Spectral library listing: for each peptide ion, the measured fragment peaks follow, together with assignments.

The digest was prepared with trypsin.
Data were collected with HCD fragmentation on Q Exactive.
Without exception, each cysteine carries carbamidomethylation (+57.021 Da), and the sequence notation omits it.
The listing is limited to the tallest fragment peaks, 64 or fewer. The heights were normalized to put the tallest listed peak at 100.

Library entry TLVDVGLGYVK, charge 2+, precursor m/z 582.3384
(84.045,3)
(84.082,2) <Imm-K-NH3>
(86.097,25) <Imm-L/I>
(94.497,1)
(96.873,2)
(101.072,6)
(102.056,2)
(105.505,2)
(110.072,1)
(120.081,4)
(129.103,4) <y(1)-H2O>
(130.087,1) <y(1)-NH3>
(136.076,3) <Imm-Y>
(143.118,4) <int GL-CO>
(147.113,3) <y(1)>
(169.098,1)
(169.134,4)
(171.113,1) <int GL>
(175.119,4)
(183.150,1)
(185.165,3) <int LV-CO>
(187.110,3) <int VD-CO>
(187.144,100) <a(2)>
(197.128,4) <b(2)-H2O>
(199.181,2)
(201.123,2)
(213.160,2) <int LV>
(215.104,4) <int VD>
(215.139,56) <b(2)>
(230.077,2)
(246.181,3) <y(2)>
(260.143,1)
(268.165,1)
(280.165,2)
(296.197,1) <b(3)-H2O>
(298.176,1)
(314.208,3) <b(3)>
(328.188,2) <int LVD>
(343.162,1)
(409.246,3) <y(3)>
(411.220,2) <b(4)-H2O>
(429.234,4) <b(4)>
(462.270,2)
(466.266,8) <y(4)>
(483.305,1)
(490.267,2)
(577.298,1)
(579.352,3) <y(5)>
(591.337,2)
(605.295,3)
(636.372,20) <y(6)>
(676.369,1)
(690.398,2)
(704.362,4)
(707.359,1)
(735.441,16) <y(7)>
(743.330,4)
(803.425,2)
(850.467,30) <y(8)>
(856.415,2)
(857.421,2)
(886.517,1)
(949.535,48) <y(9)>
(1062.631,1)
Conf.: 99%

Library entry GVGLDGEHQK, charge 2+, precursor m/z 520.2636
(72.082,22) <Imm-V>
(74.061,10)
(84.081,33) <Imm-K-NH3>
(86.097,34) <Imm-L/I>
(96.872,6)
(102.055,7) <Imm-E>
(110.072,7) <Imm-H>
(129.102,100) <a(2)>
(130.087,10) <y(1)-NH3>
(136.076,10)
(143.118,19)
(147.113,22) <y(1)>
(150.055,5)
(157.097,21) <b(2)>
(159.076,5)
(164.071,10)
(166.053,7)
(171.113,8)
(175.119,27)
(181.097,5)
(186.123,7) <a(3)>
(203.085,15)
(204.134,23)
(214.053,10)
(214.119,19) <b(3)>
(215.139,6)
(221.092,12)
(231.080,11)
(242.150,10)
(243.133,8)
(244.165,8)
(274.098,8)
(279.138,6)
(285.123,6)
(287.139,11)
(295.078,22)
(299.209,7)
(303.134,14)
(330.148,11)
(375.199,6)
(394.146,6)
(412.230,6) <y(3)>
(429.211,7)
(433.243,5)
(442.218,25) <y(8)++>
(446.237,12)
(456.233,19)
(458.274,8)
(488.232,21)
(502.229,6)
(502.742,9)
(510.743,27)
(512.263,5)
(517.274,21)
(598.296,13) <y(5)>
(608.272,13)
(610.368,10)
(628.308,5)
(646.316,40)
(713.321,25) <y(6)>
(736.368,17)
(745.386,32)
(883.427,30) <y(8)>
(892.416,6)
Conf.: 99%

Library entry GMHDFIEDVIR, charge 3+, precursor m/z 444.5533
(102.056,21) <Imm-E>
(110.072,15) <Imm-H>
(115.087,9)
(120.081,50) <Imm-F>
(133.086,8)
(136.076,17)
(143.081,8)
(157.134,32)
(158.093,6) <y(1)-NH3>
(159.092,11)
(159.113,14)
(167.055,14)
(170.060,7)
(175.087,6)
(175.119,52) <y(1)>
(177.113,27)
(185.129,7)
(187.108,11)
(187.144,6)
(227.066,6)
(235.108,52)
(235.154,10)
(244.093,9)
(253.093,11)
(255.112,10)
(255.149,6)
(271.176,9) <y(2)-NH3>
(280.618,7)
(288.203,43) <y(2)>
(312.169,31)
(312.670,73)
(314.650,19)
(328.154,7)
(328.647,10)
(337.160,65)
(341.017,8)
(359.029,100)
(387.272,33) <y(3)>
(401.288,9)
(429.088,15)
(441.156,23) <b(4)>
(452.793,6)
(470.312,16)
(472.326,10)
(502.299,66) <y(4)>
(507.812,8)
(508.307,10)
(509.219,18)
(526.279,11)
(527.280,23)
(559.357,10)
(560.228,14) <a(5)>
(573.837,28)
(588.224,35) <b(5)>
(605.379,16)
(607.377,8)
(613.330,23) <y(5)-H2O>
(623.331,22)
(624.333,56)
(630.386,9)
(631.340,59) <y(5)>
(701.308,17) <b(6)>
(723.426,9)
(790.496,7)
Conf.: 99%

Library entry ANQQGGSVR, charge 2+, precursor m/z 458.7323
(63.821,10)
(70.066,9)
(72.082,18) <Imm-V>
(74.061,7)
(84.045,13) <Imm-Q-NH3>
(84.082,43)
(86.097,13)
(101.072,38) <Imm-Q>
(102.056,7)
(110.072,18)
(129.066,11)
(129.103,35)
(141.066,14)
(147.113,12)
(157.061,7)
(158.092,9) <a(2)>
(169.061,19) <b(2)-NH3>
(175.119,49) <y(1)>
(185.056,7)
(186.088,34) <b(2)>
(202.082,14) <int GGS>
(203.115,7)
(240.099,13)
(244.165,8)
(257.124,8) <int QQ>
(274.187,8) <y(2)>
(276.167,31)
(297.120,17) <b(3)-NH3>
(312.167,8)
(314.146,20) <b(3)>
(331.174,6)
(340.162,6)
(348.676,9)
(357.189,48) <y(7)-H2O++>
(357.686,21)
(361.219,8) <y(3)>
(366.194,10) <y(7)++>
(373.183,7)
(398.710,10)
(405.697,12)
(406.187,8)
(407.215,20)
(408.151,7)
(415.201,8)
(418.243,15) <y(4)>
(431.237,7)
(435.738,6)
(436.536,6)
(441.212,10)
(449.715,7)
(450.224,16) <precursor-NH3++>
(450.736,6)
(472.252,16)
(475.263,100) <y(5)>
(523.256,10)
(586.297,9) <y(6)-NH3>
(601.295,11)
(603.321,56) <y(6)>
(642.284,20)
(714.354,10) <y(7)-NH3>
(716.319,15)
(718.376,7)
(731.380,28) <y(7)>
(856.386,8)
Conf.: 99%